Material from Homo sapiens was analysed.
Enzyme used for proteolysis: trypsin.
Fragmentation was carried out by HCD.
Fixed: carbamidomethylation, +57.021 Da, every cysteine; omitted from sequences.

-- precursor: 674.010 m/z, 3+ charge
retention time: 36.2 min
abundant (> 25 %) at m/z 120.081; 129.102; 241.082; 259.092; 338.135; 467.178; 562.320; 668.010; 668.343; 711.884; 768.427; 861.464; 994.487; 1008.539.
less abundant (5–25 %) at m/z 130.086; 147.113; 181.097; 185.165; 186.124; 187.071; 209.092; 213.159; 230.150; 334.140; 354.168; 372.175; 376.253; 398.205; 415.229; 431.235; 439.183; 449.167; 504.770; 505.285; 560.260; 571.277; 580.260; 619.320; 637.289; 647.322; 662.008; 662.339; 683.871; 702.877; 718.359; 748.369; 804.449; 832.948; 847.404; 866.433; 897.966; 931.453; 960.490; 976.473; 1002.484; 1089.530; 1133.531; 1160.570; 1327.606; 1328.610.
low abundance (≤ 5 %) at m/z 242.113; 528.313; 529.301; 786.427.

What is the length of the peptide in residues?
18 residues long.

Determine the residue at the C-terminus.
Lysine, symbol K.

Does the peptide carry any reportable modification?
None to report.

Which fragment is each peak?
147.113,y1
376.253,y3
562.320,y5
804.449,y7
861.464,y8
431.235,y8++
1008.539,y9
504.770,y9++
619.320,y11++
711.884,y13++
768.427,y14++
832.948,y15++
129.102,y1-H2O
130.086,y1-NH3
786.427,y7-H2O
702.877,y13-H2O++
209.092,b2-H2O
338.135,b3-H2O
467.178,b4-H2O
580.260,b5-H2O
637.289,b6-H2O
866.433,b8-H2O
994.487,b9-H2O
571.277,b10-H2O++
1327.606,b12-H2O
1328.610,b12-NH3
668.010,precursor-H2O+++
668.343,precursor-NH3+++
186.124,internal GK
187.071,internal GE
230.150,internal KT
241.082,internal EE-H2O
259.092,internal EE
334.140,internal FGE
354.168,internal EEL-H2O
372.175,internal EEL
415.229,internal GKTQ
120.081,Imm-F

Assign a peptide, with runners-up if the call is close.
EPEELGKTQFGEIGETKK
Assignment confidence: 99%
Alternatives: none

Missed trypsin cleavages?
Uncut after K7 and K17; total 2.

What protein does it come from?
Outer dynein arm-docking complex subunit 4 (ODAD4, Q96NG3), residues 645 to 662.